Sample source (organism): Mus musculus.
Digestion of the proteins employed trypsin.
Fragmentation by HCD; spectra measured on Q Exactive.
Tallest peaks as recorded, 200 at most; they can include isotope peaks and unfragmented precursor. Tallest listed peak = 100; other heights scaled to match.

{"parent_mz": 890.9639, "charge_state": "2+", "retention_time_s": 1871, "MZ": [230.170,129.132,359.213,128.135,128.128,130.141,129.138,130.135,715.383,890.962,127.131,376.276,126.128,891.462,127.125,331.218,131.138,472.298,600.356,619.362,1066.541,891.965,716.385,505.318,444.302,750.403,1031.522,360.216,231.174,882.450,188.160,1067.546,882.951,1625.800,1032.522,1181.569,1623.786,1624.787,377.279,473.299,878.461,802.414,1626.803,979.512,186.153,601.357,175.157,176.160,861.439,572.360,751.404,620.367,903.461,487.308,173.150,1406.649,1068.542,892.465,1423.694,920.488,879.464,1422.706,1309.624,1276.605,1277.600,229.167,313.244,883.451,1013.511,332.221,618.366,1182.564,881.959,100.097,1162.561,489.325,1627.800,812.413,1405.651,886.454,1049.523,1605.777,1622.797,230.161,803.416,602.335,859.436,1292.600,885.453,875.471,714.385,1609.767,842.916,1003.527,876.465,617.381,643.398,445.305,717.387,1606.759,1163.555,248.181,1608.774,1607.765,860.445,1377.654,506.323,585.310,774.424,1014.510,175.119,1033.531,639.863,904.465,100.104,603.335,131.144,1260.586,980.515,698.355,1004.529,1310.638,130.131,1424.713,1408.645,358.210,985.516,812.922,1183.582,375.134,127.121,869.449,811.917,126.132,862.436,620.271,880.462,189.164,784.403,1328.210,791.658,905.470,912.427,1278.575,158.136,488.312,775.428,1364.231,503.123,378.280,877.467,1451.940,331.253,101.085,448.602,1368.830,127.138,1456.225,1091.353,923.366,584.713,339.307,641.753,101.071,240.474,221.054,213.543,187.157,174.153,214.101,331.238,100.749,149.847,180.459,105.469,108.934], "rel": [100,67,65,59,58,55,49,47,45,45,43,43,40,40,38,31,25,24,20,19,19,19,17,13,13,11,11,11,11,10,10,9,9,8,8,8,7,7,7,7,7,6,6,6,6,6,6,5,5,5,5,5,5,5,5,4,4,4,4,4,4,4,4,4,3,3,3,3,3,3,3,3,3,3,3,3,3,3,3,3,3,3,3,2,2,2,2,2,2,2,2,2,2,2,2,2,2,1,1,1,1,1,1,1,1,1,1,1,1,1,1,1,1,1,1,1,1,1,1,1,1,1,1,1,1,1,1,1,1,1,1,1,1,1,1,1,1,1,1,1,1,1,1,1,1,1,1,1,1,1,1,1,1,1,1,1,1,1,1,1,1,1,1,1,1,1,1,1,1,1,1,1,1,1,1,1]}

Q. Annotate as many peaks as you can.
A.
m/z 230.170: whole tag
m/z 129.132: tag reporter
m/z 359.213: b1
m/z 128.135: tag reporter
m/z 128.128: tag reporter
m/z 130.141: tag reporter
m/z 129.138: tag reporter
m/z 130.135: tag reporter
m/z 715.383: b4
m/z 890.962: p(2+)
m/z 127.131: tag reporter
m/z 376.276: y1
m/z 126.128: tag reporter
m/z 891.462: p(2+) M+1
m/z 127.125: tag reporter
m/z 331.218: a1
m/z 131.138: tag reporter
m/z 472.298: b2
m/z 600.356: b3
m/z 619.362: y3
m/z 1066.541: y7
m/z 891.965: p(2+) M+2
m/z 716.385: b4 M+1
m/z 505.318: y2
m/z 444.302: a2
m/z 750.403: y4
m/z 1031.522: b7
m/z 360.216: b1 M+1
m/z 231.174: whole tag M+1
m/z 882.450: p-NH3(2+)
m/z 1067.546: y7 M+1
m/z 882.951: p-NH3(2+) M+1
m/z 1032.522: b7 M+1
m/z 1181.569: y8
m/z 377.279: y1 M+1
m/z 473.299: b2 M+1
m/z 878.461: y5
m/z 802.414: b5
m/z 979.512: y6
m/z 601.357: b3 M+1
m/z 861.439: y5-NH3
m/z 572.360: a3
m/z 751.404: y4 M+1
m/z 620.367: y3 M+1
m/z 903.461: b6
m/z 487.308: y2-H2O
m/z 1406.649: b10 M+1
m/z 1068.542: y7 M+2
m/z 892.465: p(2+) M+3
m/z 879.464: y5 M+1
m/z 1422.706: y10
m/z 1309.624: y9
m/z 1276.605: b9
m/z 1277.600: b9 M+1
m/z 883.451: p-NH3(2+) M+2
m/z 1013.511: b7-H2O
m/z 332.221: a1 M+1
m/z 1182.564: y8 M+1
m/z 881.959: p-H2O(2+)
m/z 1162.561: b8
m/z 1405.651: b10
m/z 1049.523: y7-NH3
m/z 803.416: b5 M+1
m/z 602.335: y3-NH3
m/z 1292.600: y9-NH3
m/z 885.453: b6-H2O
m/z 875.471: a6
m/z 1003.527: a7
m/z 445.305: a2 M+1
m/z 717.387: b4 M+2
m/z 1163.555: b8 M+1
m/z 1377.654: a10
m/z 506.323: y2 M+1
m/z 774.424: a5
m/z 1014.510: b7-H2O M+1
m/z 1033.531: b7 M+2
m/z 904.465: b6 M+1
m/z 603.335: y3-NH3 M+1
m/z 131.144: tag reporter
m/z 980.515: y6 M+1
m/z 698.355: b4-NH3
m/z 1004.529: a7 M+1
m/z 1310.638: y9 M+1
m/z 130.131: tag reporter
m/z 375.134: internal MNE
m/z 127.121: tag reporter
m/z 126.132: tag reporter
m/z 862.436: y5-NH3 M+1
m/z 880.462: y5 M+2
m/z 784.403: b5-H2O
m/z 905.470: b6 M+2
m/z 488.312: y2-H2O M+1
m/z 775.428: a5 M+1
m/z 378.280: y1 M+2
m/z 127.138: tag reporter
m/z 101.071: Imm-Q

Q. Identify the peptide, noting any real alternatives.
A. {"[+229.1629]-ELQDSTQMNEK[+229.1629]": "confident"}

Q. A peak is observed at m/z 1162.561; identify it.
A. The peak at m/z 1162.561 is b8: the first 8 residues (ELQDSTQM), charge 1+.

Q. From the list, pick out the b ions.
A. b1, b2, b3, b4, b5, b6, b7, b8, b9 and b10.

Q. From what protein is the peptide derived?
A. Cullin-2 (Cul2, Q9D4H8), residues 598 to 608.